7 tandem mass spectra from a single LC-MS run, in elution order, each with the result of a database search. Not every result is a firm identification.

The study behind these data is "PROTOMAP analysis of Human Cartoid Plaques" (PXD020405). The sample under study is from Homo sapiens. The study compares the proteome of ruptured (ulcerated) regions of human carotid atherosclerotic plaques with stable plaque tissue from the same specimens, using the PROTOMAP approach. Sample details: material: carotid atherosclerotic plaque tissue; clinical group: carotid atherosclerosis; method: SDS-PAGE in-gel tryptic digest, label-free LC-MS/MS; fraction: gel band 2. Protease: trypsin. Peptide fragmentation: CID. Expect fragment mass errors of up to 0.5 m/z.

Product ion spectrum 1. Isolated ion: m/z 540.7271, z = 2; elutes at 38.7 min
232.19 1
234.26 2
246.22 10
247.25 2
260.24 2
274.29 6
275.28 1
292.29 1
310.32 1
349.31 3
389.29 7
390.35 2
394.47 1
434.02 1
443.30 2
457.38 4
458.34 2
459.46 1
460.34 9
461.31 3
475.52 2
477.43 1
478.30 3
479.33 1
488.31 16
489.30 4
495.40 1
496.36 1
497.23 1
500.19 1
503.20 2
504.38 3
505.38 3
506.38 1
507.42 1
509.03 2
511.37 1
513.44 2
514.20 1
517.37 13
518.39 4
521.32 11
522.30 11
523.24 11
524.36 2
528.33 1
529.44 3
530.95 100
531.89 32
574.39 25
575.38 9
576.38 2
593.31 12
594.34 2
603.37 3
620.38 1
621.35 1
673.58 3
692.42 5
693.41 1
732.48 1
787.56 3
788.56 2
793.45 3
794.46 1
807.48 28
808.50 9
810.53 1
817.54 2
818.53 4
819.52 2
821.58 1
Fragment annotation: y6 at 807.48; b4 at 488.31; y4 at 593.31; a2 at 246.22; y3-H2O or a4 at 460.34; y6 iso1 at 808.50; b3 at 389.29; b2 at 274.29; y5 at 692.42; b4 iso1 at 489.30; y3 at 478.30; y2 at 349.31; b5 at 603.37; y4 iso1 at 594.34; b3 iso1 at 390.35; y5 iso1 at 693.41; y3 iso1 at 479.33
Ranking:
  C[+57.0215]IDVDEC[+71.0371]R (prob. 35%)
  C[+57.0215]LDVDEC[+71.0371]R (prob. 35%)
I/L variants: identical fragment masses.
Measured neutral mass: 1079.440 Da

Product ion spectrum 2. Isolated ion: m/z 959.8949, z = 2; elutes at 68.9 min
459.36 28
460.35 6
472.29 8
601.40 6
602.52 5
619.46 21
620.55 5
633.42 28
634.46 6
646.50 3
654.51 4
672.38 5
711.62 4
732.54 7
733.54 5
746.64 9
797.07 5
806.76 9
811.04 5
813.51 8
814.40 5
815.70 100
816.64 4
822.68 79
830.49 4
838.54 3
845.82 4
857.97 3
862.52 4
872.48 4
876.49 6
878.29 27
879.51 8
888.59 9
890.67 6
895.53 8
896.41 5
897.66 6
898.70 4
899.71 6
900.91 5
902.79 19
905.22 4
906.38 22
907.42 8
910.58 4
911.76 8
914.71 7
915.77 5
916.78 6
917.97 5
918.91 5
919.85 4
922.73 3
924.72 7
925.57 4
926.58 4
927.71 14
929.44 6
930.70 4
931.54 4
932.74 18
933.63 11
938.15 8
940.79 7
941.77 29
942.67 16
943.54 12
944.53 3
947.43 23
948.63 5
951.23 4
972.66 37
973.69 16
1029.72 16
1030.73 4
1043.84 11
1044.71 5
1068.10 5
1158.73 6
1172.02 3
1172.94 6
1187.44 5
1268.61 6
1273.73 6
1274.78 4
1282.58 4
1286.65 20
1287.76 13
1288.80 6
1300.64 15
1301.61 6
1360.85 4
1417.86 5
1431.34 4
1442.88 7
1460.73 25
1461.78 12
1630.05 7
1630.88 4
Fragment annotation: y15²⁺ at 822.68; y8 at 972.66; y5 at 633.42; y4 at 459.36; b13 at 1460.73; b9 at 947.43; b12 at 1286.65; y16²⁺ at 902.79; y8 iso1 at 973.69; y11 at 1287.76; b13 iso1 at 1461.78; y9 at 1043.84; y6 at 746.64; b8 at 876.49; b9-H2O at 929.44; y5 iso1 at 634.46; b12-H2O at 1268.61; y11 iso1 at 1288.80; y9 iso1 at 1044.71
Ranking:
  DC[+57.0215]PDGSDEAPEIC[+71.0371]PQSK (prob. 90%)
Protein match: Prolow-density lipoprotein receptor-related protein 1 (LRP1, Q07954)
Measured neutral mass: 1917.775 Da

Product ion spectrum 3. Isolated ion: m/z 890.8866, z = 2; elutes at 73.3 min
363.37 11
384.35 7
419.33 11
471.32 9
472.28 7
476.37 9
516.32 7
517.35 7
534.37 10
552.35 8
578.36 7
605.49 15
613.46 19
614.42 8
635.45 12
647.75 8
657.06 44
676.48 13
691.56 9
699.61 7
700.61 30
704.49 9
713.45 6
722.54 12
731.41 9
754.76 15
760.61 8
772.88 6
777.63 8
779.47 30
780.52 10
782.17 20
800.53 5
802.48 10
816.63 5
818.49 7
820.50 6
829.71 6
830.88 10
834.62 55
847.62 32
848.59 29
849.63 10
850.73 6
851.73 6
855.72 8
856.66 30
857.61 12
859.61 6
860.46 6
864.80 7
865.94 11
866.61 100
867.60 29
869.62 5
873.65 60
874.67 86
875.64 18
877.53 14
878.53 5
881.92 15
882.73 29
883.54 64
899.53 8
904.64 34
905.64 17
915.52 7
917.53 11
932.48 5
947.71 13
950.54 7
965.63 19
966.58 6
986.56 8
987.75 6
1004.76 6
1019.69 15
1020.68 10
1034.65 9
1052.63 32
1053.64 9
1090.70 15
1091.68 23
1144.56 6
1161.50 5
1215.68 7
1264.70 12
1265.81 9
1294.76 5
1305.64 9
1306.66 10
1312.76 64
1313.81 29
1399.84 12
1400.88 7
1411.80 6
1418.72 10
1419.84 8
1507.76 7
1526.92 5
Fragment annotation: y14²⁺ at 834.62; y8 at 904.64; y7 at 847.62; y5 at 613.46; y8 iso1 at 905.64; y9 at 1019.69; y10 at 1090.70; y13²⁺ at 754.76; p-H2O²⁺ at 881.92; b7 at 877.53; y11 at 1264.70; y3 at 363.37; b8-NH3 at 917.53; b12 at 1418.72; y9 iso1 at 1020.68; y4 at 476.37; y11 iso1 at 1265.81; b11 at 1305.64; y6 at 760.61; b12 iso1 at 1419.84; y5 iso1 at 614.42; b4 at 517.35; y13 at 1507.76; b7-NH3 at 860.46; y7-H2O at 829.71; b7 iso1 at 878.53
Ranking:
  LC[+57.0215]NEC[+71.0371]ADGSFHLSTR (prob. 70%)
Measured neutral mass: 1779.759 Da

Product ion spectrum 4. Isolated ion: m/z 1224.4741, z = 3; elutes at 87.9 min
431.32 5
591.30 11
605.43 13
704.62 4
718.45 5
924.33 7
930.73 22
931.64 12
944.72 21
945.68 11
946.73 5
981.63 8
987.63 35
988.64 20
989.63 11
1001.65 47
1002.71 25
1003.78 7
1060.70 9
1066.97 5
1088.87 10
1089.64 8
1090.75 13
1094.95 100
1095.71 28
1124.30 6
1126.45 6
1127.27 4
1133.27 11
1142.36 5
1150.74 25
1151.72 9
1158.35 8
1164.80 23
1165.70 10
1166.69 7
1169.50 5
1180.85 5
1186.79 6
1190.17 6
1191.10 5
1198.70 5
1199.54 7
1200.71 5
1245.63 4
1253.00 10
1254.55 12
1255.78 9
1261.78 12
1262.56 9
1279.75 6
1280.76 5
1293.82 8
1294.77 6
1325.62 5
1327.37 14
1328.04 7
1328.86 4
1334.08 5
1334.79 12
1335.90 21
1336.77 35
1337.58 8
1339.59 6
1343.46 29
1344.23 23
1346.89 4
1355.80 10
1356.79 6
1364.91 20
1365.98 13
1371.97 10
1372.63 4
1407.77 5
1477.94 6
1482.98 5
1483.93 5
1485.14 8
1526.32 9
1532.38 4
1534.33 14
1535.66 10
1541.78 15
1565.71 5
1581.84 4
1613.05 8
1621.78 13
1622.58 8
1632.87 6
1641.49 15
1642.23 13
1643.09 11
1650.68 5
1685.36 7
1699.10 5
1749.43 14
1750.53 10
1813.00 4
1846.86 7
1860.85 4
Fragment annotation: y9 at 987.63; b23²⁺ at 1343.46; y10 at 1150.74; y8 at 930.73; y9 iso1 at 988.64; y29²⁺ at 1641.49; b31²⁺ at 1749.43; y8 iso1 at 931.64; b22²⁺ or y11-H2O at 1261.78; y5 at 591.30; b20²⁺ or y30³⁺ at 1133.27; b24²⁺ at 1371.97; y10 iso1 at 1151.72; y19²⁺ at 1158.35; b18²⁺ at 981.63; b11 at 1199.54; b17 at 1846.86; b30²⁺ at 1685.36; y11 at 1279.75; b13-H2O at 1339.59; b11 iso1 at 1200.71; y30²⁺ at 1699.10; y11 iso1 at 1280.76; y12 at 1407.77; y4 at 431.32; y26²⁺ at 1482.98; y13 at 1581.84
Ranking:
  DC[+57.0215]DPGYHAGPEGTC[+57.0215]DDVDEC[+71.0371]QEYGPEIC[+57.0215]GAQR (prob. 80%)
Measured neutral mass: 3670.400 Da

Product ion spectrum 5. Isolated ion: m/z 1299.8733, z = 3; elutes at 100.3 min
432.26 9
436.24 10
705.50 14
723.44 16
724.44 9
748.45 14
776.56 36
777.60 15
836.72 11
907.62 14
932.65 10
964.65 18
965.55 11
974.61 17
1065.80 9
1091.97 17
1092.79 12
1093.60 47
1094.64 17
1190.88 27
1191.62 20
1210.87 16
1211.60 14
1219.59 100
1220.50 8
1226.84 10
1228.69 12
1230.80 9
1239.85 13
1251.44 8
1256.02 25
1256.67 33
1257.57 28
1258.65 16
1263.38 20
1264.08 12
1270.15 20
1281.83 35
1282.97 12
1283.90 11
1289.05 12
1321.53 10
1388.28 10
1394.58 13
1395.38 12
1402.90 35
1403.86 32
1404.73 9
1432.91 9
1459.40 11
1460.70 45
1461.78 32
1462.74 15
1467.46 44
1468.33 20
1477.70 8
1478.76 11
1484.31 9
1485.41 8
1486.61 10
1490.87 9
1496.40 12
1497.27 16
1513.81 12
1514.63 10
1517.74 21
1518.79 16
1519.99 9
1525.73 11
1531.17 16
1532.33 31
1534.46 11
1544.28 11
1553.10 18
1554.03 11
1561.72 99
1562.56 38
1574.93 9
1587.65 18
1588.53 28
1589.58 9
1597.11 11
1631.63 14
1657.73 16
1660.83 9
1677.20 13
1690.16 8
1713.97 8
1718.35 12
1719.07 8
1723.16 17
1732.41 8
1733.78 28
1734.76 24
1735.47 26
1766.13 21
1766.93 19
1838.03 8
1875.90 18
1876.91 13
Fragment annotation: y22²⁺ at 1219.59; y28²⁺ at 1561.72; y10 or b9 at 1093.60; b12 at 1460.70; b25²⁺ at 1467.46; b6 at 776.56; b24²⁺ or y25²⁺ at 1402.90; b10 at 1256.67; b12 iso1 at 1461.78; b28²⁺ or y29-H2O²⁺ at 1588.53; b10 iso1 at 1257.57; y31²⁺ at 1733.78; b13 at 1517.74; y9 at 964.65; y19²⁺ at 1091.97; b13 iso1 at 1518.79; y6 at 723.44; b6 iso1 at 777.60; a6 at 748.45; y8 at 907.62; b5 or y6-H2O at 705.50; y30²⁺ at 1677.20; b26²⁺ at 1496.40; y9 iso1 at 965.55; y3 at 436.24; y11 at 1230.80; b3 at 432.26; y6 iso1 at 724.44; y13 at 1477.70; y16 at 1838.03
Ranking:
  RC[+57.0215]DLC[+57.0215]APGYYGFGPTGC[+57.0215]QAC[+57.0215]Q[+0.9840]C[+57.0215]SHEGALSSLC[+57.0215]EK (prob. 75%)
  RC[+57.0215]DLC[+57.0215]APGYYGFGPTGC[+57.0215]Q[+0.9840]AC[+57.0215]QC[+57.0215]SHEGALSSLC[+57.0215]EK (prob. 15%)
Positional isomers that this scan does not fully resolve.
Protein match: Laminin subunit beta-2 (LAMB2, P55268)
Measured neutral mass: 3896.598 Da

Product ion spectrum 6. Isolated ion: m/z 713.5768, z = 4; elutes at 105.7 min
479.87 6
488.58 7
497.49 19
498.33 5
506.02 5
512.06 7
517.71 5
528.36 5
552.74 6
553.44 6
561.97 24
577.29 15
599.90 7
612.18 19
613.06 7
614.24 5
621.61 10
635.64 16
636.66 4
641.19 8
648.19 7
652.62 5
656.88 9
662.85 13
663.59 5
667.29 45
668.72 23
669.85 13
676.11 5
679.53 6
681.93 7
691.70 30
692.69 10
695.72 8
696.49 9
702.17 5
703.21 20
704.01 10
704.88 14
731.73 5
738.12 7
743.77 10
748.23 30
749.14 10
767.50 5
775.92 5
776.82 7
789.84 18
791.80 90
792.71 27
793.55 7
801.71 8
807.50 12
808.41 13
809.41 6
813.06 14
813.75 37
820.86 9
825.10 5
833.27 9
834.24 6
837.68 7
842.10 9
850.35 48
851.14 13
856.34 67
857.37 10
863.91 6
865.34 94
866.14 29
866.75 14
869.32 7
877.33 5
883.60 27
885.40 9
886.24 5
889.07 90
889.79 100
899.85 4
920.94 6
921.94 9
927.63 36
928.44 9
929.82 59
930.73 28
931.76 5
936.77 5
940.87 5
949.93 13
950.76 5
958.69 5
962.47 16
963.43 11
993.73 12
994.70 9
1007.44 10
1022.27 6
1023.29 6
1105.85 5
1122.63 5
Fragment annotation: b9 or y14²⁺ at 865.34; y23³⁺ at 889.07; y13²⁺ at 791.80; y15²⁺ at 929.82; y12²⁺ at 748.23; b11²⁺ at 561.97; b10²⁺ at 497.49; b12²⁺ at 635.64; b8 at 808.41; y16²⁺ at 993.73; y8 at 1007.44; b8 iso1 at 809.41
Ranking:
  ADVQAHGEGQEFSITC[+57.0215]LVDEEEMKK with an M+1 precursor (prob. 20%)
  ADVQAHGEGQ[+0.9840]EFSITC[+57.0215]LVDEEEMKK (prob. 15%)
  ADVQ[+0.9840]AHGEGQEFSITC[+57.0215]LVDEEEMKK (prob. 5%)
Measured neutral mass: 2850.278 Da (M+1 peak)

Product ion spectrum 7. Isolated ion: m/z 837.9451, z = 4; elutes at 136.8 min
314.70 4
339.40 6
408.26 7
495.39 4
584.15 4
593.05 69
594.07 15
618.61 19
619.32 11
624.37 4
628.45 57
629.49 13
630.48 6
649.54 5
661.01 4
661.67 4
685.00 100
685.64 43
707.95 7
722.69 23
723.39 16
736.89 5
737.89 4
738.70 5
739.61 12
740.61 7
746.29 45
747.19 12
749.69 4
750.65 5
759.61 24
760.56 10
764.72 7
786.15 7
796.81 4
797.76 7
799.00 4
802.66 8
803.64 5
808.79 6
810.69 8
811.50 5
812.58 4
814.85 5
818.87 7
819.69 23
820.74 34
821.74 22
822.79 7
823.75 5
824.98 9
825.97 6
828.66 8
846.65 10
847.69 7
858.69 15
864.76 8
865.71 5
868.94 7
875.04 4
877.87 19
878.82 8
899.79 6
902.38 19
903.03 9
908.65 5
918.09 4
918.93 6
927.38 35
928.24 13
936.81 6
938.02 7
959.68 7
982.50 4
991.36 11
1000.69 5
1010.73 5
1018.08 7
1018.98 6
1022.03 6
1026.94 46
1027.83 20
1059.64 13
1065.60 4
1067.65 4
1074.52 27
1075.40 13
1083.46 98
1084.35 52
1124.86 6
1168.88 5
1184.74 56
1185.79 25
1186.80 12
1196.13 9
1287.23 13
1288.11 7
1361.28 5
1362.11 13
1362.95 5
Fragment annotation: y12²⁺ at 685.00; b21²⁺ at 1083.46; y10²⁺ at 593.05; y5 at 628.45; y10 at 1184.74; b20²⁺ at 1026.94; b18²⁺ at 927.38; b16²⁺ at 820.74; b11-NH3 or b21-H2O²⁺ at 1074.52; y10 iso1 at 1185.79; y6 at 759.61; b17²⁺ at 877.87; y5 iso1 at 629.49; b19²⁺ at 991.36; y6 iso1 at 760.56; y7 at 846.65; y7 iso1 at 847.69; b26²⁺ at 1361.28
Ranking:
  C[+71.0371]TATNAAGTTQSHVLLLVQALPQISMPQEVR (prob. 30%)
Measured neutral mass: 3347.751 Da